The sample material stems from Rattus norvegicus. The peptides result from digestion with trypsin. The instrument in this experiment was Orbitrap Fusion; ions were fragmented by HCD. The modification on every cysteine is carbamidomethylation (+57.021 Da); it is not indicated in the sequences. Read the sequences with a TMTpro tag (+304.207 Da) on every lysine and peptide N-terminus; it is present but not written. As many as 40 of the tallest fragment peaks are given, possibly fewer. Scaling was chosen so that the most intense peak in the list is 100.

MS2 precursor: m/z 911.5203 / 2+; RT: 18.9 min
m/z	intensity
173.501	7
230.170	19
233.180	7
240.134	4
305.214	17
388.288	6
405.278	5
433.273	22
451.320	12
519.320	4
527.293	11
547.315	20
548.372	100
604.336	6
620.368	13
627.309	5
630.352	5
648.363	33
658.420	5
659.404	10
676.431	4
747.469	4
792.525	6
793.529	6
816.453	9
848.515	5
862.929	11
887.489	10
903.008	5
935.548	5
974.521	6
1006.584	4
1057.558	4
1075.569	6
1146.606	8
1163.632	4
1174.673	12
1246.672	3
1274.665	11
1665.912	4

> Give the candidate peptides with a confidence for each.
  QNTPAASTAQPK (0.99)

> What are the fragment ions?
y2+ 548.372 | b3+ 648.363 | b1+ 433.273 | b2+ 547.315 | whole tag 305.214 | a3+ 620.368 | y9+ 1174.673 | y1+ 451.320 | b10+ 1274.665 | y3-NH3+ 659.404 | b6+ 887.489 | b5+ 816.453 | b9+ 1146.606 | b8+ 1075.569 | b7+ 974.521 | y3-H2O+ 658.420 | y6+ 935.548 | a1+ 405.278 | prec-NH3++ 903.008 | y5+ 848.515 | b3-H2O+ 630.352 | y7+ 1006.584 | y3+ 676.431 | b8-H2O+ 1057.558 | a2+ 519.320 | y4+ 747.469 | int. PAA 240.134 | a10+ 1246.672

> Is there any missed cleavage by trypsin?
There are none.

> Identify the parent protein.
Coiled-coil and C2 domain-containing protein 1A (Cc2d1a, A0A8L2QP71), residues 445 to 456.

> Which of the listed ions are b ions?
b1, b2, b3, b5, b6, b7, b8, b9 and b10.

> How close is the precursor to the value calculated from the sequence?
The theoretical value, m/z 911.5194, yields a relative error of +1.0 ppm.